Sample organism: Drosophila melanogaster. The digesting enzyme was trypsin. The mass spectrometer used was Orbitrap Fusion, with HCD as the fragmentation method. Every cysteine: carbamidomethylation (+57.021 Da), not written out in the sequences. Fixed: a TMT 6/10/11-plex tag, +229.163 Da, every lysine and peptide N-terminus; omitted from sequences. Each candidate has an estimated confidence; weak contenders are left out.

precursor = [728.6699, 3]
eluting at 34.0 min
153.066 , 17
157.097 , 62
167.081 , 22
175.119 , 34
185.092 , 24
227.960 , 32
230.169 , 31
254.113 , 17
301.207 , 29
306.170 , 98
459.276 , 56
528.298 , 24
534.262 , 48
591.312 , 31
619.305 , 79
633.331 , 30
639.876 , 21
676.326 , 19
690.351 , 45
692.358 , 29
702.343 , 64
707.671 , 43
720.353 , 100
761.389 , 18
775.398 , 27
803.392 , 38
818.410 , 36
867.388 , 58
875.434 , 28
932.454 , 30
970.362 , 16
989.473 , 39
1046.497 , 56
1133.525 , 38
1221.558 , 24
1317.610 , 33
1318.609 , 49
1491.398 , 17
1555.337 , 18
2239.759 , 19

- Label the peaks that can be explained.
  720.353 [b5]; 619.305 [b4]; 702.343 [b5-H2O]; 157.097 [int GV]; 867.388 [b6]; 459.276 [b3]; 1046.497 [y13]; 1318.609 [y16 iso1]; 534.262 [y5]; 690.351 [y7]; 989.473 [y12]; 803.392 [b6-CH4SO]; 1133.525 [y14]; 818.410 [y9]; 175.119 [y1]; 1317.610 [y16]; 591.312 [a4]; 230.169 [cleaved tag]; 932.454 [y11]; 633.331 [y6]; 692.358 [a5]; 301.207 [b1]; 875.434 [y10]; 185.092 [int PS]; 167.081 [int PS-H2O]; 761.389 [y8]

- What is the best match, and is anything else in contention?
  * ASACTM(ox)PSSGGGGGAGVGSSQR | almost certain

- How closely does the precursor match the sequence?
  We calculate m/z 728.6705, so the error is -0.9 ppm.

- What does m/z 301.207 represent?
  The peak at m/z 301.207 belongs to b1, i.e. the first residue (A), charge 1+.

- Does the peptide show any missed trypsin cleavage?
  No.